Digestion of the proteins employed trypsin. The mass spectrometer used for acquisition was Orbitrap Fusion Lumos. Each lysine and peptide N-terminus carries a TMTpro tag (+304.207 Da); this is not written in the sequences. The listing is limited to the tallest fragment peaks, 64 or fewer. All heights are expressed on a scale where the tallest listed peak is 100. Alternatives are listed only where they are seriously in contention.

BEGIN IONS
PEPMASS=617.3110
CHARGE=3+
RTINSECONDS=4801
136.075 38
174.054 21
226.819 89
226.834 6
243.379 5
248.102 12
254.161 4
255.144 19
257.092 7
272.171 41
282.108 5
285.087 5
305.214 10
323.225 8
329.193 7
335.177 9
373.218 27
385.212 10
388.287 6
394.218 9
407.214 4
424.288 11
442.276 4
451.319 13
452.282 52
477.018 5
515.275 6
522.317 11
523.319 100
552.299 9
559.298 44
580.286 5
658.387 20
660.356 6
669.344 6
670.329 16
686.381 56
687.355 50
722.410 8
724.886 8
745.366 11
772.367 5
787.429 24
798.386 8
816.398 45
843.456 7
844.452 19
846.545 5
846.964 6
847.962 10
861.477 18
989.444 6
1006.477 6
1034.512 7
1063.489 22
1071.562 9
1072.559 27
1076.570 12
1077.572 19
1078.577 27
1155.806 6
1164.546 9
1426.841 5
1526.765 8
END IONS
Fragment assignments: y2+ at 272.17, y3+ at 373.22, y4+ at 559.30, y5+ at 687.36, y6+ at 816.40, y7+ at 1006.48, y8+ at 1063.49, y9+ at 1164.55, b1+ at 452.28, b2+ at 523.32, b3+ at 686.38, b4+ at 787.43, b5+ at 844.45, y2-H2O+ at 254.16, y2-NH3+ at 255.14, y5-H2O+ at 669.34, y5-NH3+ at 670.33, y5-H2O++ at 335.18, y6-H2O+ at 798.39, y7-NH3+ at 989.44, a1+ at 424.29, a3+ at 658.39, GW[+3.9949] internal at 248.10, imm(Y) at 136.08, whole tag at 305.21
Putative peptide: FAYTGW[+3.9949]EQWTPR 90%
Chemical formula: C81[13C]7H121N19[15N]2O23; Theoretical neutral mass: 1848.9120 Da; Precursor error: -0.4 ppm; Explained intensity: 60%; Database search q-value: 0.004; From protein: Porin (Bd0459, Q6MQK7); Protein's organism: Bdellovibrio bacteriovorus; Measured neutral mass: 1848.911 Da; Order not fixed by the main ion series: P11-R12